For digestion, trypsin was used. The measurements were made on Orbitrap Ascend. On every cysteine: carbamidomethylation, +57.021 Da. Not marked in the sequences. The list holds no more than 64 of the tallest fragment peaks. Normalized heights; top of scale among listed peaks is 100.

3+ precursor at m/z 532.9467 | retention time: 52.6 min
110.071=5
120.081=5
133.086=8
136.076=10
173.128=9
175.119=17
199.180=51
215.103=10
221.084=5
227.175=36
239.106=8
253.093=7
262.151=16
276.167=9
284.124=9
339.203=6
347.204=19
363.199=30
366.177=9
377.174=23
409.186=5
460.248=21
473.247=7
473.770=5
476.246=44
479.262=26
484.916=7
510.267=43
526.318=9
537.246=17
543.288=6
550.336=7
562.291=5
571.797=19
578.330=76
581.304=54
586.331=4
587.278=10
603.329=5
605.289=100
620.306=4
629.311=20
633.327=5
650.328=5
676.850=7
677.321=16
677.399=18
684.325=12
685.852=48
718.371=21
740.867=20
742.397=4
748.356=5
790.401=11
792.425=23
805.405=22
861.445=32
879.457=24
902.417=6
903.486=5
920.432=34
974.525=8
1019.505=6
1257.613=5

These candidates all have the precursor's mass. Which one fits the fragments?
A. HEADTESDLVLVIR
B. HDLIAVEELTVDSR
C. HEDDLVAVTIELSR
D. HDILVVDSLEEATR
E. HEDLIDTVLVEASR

D fits best.

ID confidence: 99%
Assignments: [(110.071, "Imm-H"), (175.119, "y1"), (199.180, "internal-IL-CO"), (215.103, "internal-VD"), (227.175, "internal-IL"), (253.093, "b2"), (276.167, "y2"), (339.203, "b6++"), (347.204, "y3"), (366.177, "b3"), (476.246, "y4"), (479.262, "b4"), (550.336, "a5"), (578.330, "b5"), (587.278, "y5-H2O"), (605.289, "y5"), (677.399, "b6"), (718.371, "y6"), (792.425, "b7"), (805.405, "y7"), (861.445, "b8-H2O"), (879.457, "b8"), (902.417, "y8-H2O"), (920.432, "y8"), (974.525, "b9-H2O"), (1019.505, "y9")]